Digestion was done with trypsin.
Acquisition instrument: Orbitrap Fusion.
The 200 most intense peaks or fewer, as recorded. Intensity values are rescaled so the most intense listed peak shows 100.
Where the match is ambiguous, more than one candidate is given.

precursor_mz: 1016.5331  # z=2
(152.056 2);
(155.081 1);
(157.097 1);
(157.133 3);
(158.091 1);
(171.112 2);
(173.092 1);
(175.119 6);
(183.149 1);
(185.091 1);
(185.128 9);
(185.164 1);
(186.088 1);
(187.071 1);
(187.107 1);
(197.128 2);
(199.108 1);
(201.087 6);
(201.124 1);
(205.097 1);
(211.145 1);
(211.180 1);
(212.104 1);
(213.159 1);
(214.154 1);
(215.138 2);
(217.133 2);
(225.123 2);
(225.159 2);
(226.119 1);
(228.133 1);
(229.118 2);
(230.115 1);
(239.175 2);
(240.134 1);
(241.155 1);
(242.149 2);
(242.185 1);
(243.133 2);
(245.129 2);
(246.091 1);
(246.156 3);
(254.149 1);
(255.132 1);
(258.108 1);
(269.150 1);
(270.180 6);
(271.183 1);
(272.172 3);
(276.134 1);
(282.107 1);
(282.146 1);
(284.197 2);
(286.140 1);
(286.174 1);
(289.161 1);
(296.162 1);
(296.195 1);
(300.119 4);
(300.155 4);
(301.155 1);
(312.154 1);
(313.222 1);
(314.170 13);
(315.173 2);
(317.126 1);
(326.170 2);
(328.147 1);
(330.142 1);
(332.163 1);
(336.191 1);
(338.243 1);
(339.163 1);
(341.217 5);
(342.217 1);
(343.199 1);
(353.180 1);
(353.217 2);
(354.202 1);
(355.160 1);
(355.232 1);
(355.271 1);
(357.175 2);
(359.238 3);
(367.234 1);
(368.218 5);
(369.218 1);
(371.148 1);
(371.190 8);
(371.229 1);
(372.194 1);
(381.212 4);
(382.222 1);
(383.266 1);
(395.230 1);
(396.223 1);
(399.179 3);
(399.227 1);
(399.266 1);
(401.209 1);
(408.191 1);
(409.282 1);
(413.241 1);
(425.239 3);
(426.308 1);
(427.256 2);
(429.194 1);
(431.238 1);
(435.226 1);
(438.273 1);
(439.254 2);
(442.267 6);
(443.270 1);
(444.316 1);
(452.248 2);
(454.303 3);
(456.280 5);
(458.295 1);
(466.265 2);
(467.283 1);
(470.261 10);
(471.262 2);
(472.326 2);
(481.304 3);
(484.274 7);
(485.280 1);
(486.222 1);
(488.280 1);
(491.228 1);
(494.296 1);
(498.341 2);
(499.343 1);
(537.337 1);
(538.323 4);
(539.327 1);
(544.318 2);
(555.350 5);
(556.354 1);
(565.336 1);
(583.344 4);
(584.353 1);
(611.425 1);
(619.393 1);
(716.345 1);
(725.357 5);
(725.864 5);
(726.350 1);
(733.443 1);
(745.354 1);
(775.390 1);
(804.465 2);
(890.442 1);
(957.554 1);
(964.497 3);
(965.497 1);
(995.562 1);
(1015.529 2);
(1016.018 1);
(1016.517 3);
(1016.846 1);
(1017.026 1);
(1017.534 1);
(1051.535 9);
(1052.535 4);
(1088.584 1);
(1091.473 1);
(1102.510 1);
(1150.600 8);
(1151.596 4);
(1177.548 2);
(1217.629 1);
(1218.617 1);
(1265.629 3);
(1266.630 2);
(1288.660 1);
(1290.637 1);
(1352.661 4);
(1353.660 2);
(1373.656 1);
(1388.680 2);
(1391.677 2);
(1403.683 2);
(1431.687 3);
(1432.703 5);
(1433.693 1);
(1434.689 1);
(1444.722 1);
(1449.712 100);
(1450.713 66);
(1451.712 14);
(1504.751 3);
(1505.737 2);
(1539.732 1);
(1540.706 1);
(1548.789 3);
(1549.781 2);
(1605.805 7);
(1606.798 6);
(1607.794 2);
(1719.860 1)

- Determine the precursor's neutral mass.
  A neutral mass of 2031.052 Da follows from (m/z − 1.00728) × 2.

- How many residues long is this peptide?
  A total of 19 residues.

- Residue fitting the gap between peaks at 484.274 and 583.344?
  Gap: 99.070 | Match: valine (V) | Residue mass: 99.068

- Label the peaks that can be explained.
    157.097 GV internal
  157.133 a2
  158.091 y1-NH3
  171.112 LG internal
  173.092 AE-CO internal
  175.119 y1
  185.091 PS internal
  185.128 b2
  186.088 AN internal
  187.107 VS internal
  197.128 VP internal
  201.087 AE internal
  215.138 EL-CO internal
  225.123 EL-H2O internal
  243.133 EL internal
  246.156 y2
  254.149 GVP internal
  270.180 LGV internal
  271.183 LGV internal iso1
  282.107 PSD-H2O internal
  282.146 ELG-H2O internal
  286.174 a3
  296.162 b3-H2O
  300.119 PSD internal
  300.155 ELG internal
  301.155 ELG internal iso1
  314.170 b3
  315.173 b3 iso1
  359.238 y3
  367.234 LGVP internal
  371.190 AELG internal
  372.194 AELG internal iso1
  427.256 b4
  456.280 a5
  466.265 b5-H2O
  472.326 y4
  484.274 b5
  485.280 b5 iso1
  486.222 PSDVS internal
  555.350 a6
  556.354 a6 iso1
  565.336 b6-H2O
  583.344 b6
  584.353 b6 iso1
  619.393 y5
  725.357 y13^2+
  725.864 y13^2+ iso1
  804.465 y7
  964.497 y8
  965.497 y8 iso1
  1051.535 y9
  1052.535 y9 iso1
  1150.600 y10
  1151.596 y10 iso1
  1265.629 y11
  1266.630 y11 iso1
  1352.661 y12
  1353.660 y12 iso1
  1449.712 y13
  1450.713 y13 iso1
  1451.712 y13 iso2
  1548.789 y14
  1549.781 y14 iso1
  1605.805 y15
  1606.798 y15 iso1
  1607.794 y15 iso2

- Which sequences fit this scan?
  LAELGVPSDVSC(+57.02)ANFILAR, probability 0.99
Looks chimeric with: AYPFYTLGTETWDNAGVK (2+), giving b3 332.163, y5 488.280, y11 1177.548, y12 1290.637, y13 1391.677